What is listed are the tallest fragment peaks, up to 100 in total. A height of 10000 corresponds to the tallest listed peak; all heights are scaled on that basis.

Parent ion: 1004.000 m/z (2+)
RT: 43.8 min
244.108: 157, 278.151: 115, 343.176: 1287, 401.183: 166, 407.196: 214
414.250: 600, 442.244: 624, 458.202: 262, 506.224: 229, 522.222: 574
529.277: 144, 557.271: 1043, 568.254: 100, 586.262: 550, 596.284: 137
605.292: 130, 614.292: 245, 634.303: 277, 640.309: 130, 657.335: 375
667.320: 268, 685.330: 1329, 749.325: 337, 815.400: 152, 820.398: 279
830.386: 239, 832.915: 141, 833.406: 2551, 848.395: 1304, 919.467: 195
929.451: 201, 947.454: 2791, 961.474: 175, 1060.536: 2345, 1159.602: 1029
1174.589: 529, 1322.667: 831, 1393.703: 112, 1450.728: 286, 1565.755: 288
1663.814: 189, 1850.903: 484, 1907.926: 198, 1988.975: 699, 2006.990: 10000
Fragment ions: y2 = 278.15; y3 = 407.20; y4 = 522.22; y7 = 833.41; y10 = 1159.60; y11 = 1322.67; y12 = 1393.70; y13 = 1450.73; y14 = 1565.76; y15²⁺ = 832.92; y16 = 1850.90; y17 = 1907.93; b3 = 343.18; b4 = 442.24; b5 = 557.27; b6 = 614.29; b7 = 685.33; b8 = 848.40; b9 = 947.45; b10 = 1060.54; b11 = 1174.59; y7-H2O = 815.40; b6-H2O = 596.28; b7-H2O = 667.32; b8-H2O = 830.39; b9-H2O = 929.45; a4 = 414.25; a5 = 529.28; a7 = 657.34; a8 = 820.40; a9 = 919.47; parent = 2006.99; int(GW) = 244.11; int(WVD) = 401.18; int(GWVD) = 458.20
Ranking:
  VGWVDGAYVLNPTLDEMK - 0.99
PTMs: none; Elemental formula: C91H139N21O28S; Monoisotopic mass: 2005.9819 Da; Intensity explained: 92%; Protein: Polyribonucleotide nucleotidyltransferase (pnp, B8GWZ0); Protein positions: 154-171; Organism: Caulobacter vibrioides; Precursor neutral mass: 2005.985 Da

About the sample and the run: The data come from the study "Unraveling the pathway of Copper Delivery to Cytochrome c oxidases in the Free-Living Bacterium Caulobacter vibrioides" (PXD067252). The sample derives from Caulobacter vibrioides NA1000. Digestion: trypsin. The mass spectrometer was timsTOF Pro.